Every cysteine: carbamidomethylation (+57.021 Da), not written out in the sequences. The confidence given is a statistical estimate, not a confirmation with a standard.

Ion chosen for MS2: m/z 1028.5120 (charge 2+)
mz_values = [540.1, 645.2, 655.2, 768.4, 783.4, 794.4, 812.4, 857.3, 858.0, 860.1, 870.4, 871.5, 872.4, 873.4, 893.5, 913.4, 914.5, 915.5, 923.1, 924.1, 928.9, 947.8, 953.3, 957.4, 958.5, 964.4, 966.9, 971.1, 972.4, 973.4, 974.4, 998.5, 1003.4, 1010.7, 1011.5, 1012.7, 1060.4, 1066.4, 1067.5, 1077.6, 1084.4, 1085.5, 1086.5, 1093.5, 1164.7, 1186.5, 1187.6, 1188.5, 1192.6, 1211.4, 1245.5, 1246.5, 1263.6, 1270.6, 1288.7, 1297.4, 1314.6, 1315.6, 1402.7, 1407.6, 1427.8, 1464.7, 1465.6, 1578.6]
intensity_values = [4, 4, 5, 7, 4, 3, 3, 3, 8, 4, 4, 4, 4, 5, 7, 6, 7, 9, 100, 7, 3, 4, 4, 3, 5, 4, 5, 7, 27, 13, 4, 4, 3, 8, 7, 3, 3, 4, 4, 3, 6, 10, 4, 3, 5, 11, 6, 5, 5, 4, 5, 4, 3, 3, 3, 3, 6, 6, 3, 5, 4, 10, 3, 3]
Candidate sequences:
1. VLEDGDLQTLGFLDYETK 0.99
Modified residues: none | Formula: C92H142N20O33 | Calculated monoisotopic mass: 2055.0048 Da | Error: +2.3 ppm | Intensity explained: 31% | From protein: carotenoid 9,10-dioxygenase (KP509_01G106600, A0A8T2VMP8) | Position in protein: 268-285 | Protein's organism: Ceratopteris richardii | Precursor neutral mass: 2055.009 Da
Interpreted peaks: 540.1: y4; 655.2: y5; 768.4: y6; 858.0: y15++; 870.4: b8; 915.5: y7; 972.4: y8; 973.4: y8 isotope; 1066.4: b10-H2O; 1085.5: y9; 1086.5: y9 isotope; 1186.5: y10; 1187.6: y10 isotope; 1270.6: b12-H2O; 1288.7: b12; 1314.6: y11; 1315.6: y11 isotope; 1427.8: y12

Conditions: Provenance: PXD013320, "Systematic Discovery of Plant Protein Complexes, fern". Source organism: Ceratopteris richardii. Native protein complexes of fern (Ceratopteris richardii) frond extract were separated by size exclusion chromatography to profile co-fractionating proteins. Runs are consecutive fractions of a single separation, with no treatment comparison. Sample details: run type: fraction series; material: frond extract; extract: native extract, size exclusion chromatography. enzyme=trypsin. Source instrument: Orbitrap Fusion. Fragment masses are of low resolution, good to about 0.5 m/z.